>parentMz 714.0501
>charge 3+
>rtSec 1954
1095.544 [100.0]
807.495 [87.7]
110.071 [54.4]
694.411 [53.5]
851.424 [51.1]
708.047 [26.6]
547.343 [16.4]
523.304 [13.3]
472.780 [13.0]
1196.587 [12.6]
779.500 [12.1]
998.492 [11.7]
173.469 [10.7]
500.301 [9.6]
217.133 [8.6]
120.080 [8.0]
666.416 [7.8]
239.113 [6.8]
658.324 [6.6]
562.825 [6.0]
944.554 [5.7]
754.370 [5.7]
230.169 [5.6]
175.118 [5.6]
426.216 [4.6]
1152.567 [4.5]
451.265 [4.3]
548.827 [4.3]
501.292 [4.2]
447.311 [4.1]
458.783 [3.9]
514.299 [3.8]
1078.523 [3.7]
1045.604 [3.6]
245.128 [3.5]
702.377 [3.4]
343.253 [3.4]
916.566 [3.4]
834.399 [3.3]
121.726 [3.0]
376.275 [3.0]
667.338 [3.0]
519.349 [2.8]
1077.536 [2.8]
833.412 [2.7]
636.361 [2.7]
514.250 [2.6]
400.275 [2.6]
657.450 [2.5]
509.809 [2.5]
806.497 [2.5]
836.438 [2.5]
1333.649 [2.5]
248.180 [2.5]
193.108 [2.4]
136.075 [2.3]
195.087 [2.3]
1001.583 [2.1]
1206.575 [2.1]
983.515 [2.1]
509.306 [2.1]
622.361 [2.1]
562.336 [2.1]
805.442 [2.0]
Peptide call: (tmt)-IGFFLHTPFPSSEIYR
Confidence: confident
Modified residues: a TMT 6/10/11-plex tag on the N-terminus
Error: -3.3 ppm
Share of listed intensity explained: 88%
Bonds covered: 13 of 15
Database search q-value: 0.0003
From protein: Trehalose-6-phosphate synthase (CTHT_0019220, G0S308)
Species: Chaetomium thermophilum
Residues whose order the peaks leave open: S12-E13, I14-Y15
Fragment matches: 110.071 (H immonium), 120.080 (F immonium), 136.075 (Y immonium), 175.118 (y1), 217.133 (internal PF-CO), 230.169 (tag ion), 239.113 (internal HT), 245.128 (internal PF), 343.253 (b1), 400.275 (b2), 426.216 (y7++), 451.265 (y3), 472.780 (b6++), 514.250 (internal PSSEI), 514.299 (b7-H2O++), 519.349 (a3), 523.304 (b7++), 547.343 (b3), 562.825 (b8-H2O++), 636.361 (b9-H2O++), 658.324 (y11-H2O++), 666.416 (a4), 667.338 (y5), 694.411 (b4), 708.047 (p-H2O+++), 754.370 (y6), 779.500 (a5), 807.495 (b5), 833.412 (y7-H2O), 834.399 (y7-NH3), 836.438 (b13-H2O++), 851.424 (y7), 944.554 (b6), 983.515 (b15++), 998.492 (y8), 1045.604 (b7), 1077.536 (y9-H2O), 1078.523 (y9-NH3), 1095.544 (y9), 1196.587 (y10), 1333.649 (y11)

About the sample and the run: The sample was taken from Thermochaetoides thermophila. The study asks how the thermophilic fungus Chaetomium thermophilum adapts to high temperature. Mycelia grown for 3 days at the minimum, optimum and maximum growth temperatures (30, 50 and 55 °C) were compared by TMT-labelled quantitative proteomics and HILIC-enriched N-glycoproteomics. Experimental condition: strain: CGMCC 3.17990; material: mycelium; medium: CCM medium; time: 3 days growth; temperature: 30, 50 and 55 °C mixed in one TMT set; fraction: 17. Digestion enzyme: trypsin. Precursors were fragmented using HCD; instrument: Q Exactive Plus.